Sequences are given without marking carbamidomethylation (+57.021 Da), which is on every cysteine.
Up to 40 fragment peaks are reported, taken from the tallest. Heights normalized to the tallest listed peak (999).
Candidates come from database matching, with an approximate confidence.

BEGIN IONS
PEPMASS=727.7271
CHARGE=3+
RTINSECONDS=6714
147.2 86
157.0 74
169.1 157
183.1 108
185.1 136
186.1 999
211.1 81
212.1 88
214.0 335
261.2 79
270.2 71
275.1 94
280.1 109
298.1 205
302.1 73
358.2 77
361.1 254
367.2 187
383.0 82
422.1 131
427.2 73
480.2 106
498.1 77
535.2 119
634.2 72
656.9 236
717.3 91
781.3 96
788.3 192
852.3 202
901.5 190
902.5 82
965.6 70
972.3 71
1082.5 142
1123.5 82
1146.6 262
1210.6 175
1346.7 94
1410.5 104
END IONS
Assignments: y1 +K at 147.2, y3 +GA at 275.1, y4 +M(ox) at 422.1, y4²⁺ at 212.1, y5 +L at 535.2, y6 +V at 634.2, y7 +M(ox) at 781.3, y8 +A at 852.3, y8²⁺ at 427.2, y9 +L at 965.6, y11 +SA at 1123.5, y12 +S at 1210.6, y14 +SI at 1410.5, b2 +NV at 214.0, b3 +F at 361.1, a2 at 186.1
Assignment: NVFISPLSISSALAM(ox)VLM(ox)GAK (confidence 50%); or NVFISPLSLSSALAM(ox)VLM(ox)GAK (confidence 50%)
The sequence fits with Ile and with Leu.
Precursor neutral mass: 2180.159 Da

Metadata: Digest: trypsin. Fragmentation method: HCD. Low-resolution MS/MS; allow 0.5 m/z on fragment masses.